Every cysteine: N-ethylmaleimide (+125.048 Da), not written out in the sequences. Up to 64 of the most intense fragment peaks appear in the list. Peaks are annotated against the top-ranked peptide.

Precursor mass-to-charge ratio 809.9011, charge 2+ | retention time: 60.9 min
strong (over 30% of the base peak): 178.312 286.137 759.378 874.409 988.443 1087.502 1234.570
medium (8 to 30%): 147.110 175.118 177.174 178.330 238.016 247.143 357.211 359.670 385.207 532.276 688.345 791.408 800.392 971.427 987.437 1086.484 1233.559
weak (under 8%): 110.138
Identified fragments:
| m/z | ion |
|---|---|
| 175.118 | y1+ +R |
| 688.345 | y6+ |
| 759.378 | y7+ +A |
| 874.409 | y8+ +D |
| 988.443 | y9+ +N |
| 1087.502 | y10+ +V |
| 1234.570 | y11+ +F |
| 286.137 | b3+ +LGD |
| 385.207 | b4+ +V |
| 532.276 | b5+ +F |
| 971.427 | y9-NH3+ |
| 357.211 | a4+ |
| 247.143 | int(VF) |
Peptide candidates:
1) LGDVFVNDAFGTAHR	confident, 99%
Modifications: none; Theoretical neutral mass: 1617.7900 Da; Precursor mass error: -1.4 ppm; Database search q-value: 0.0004; Order not shown by the fragments: L1-D3, F10-H14

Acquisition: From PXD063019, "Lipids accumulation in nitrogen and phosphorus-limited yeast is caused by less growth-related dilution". Organisms in this study: Yarrowia lipolytica and Rhodotorula toruloides. Conditions of this sample: strain: IFO0880; material: cells; method: label-free data-dependent acquisition, Orbitrap Fusion Lumos. Proteins were digested with trypsin. Fragment ions were generated by HCD.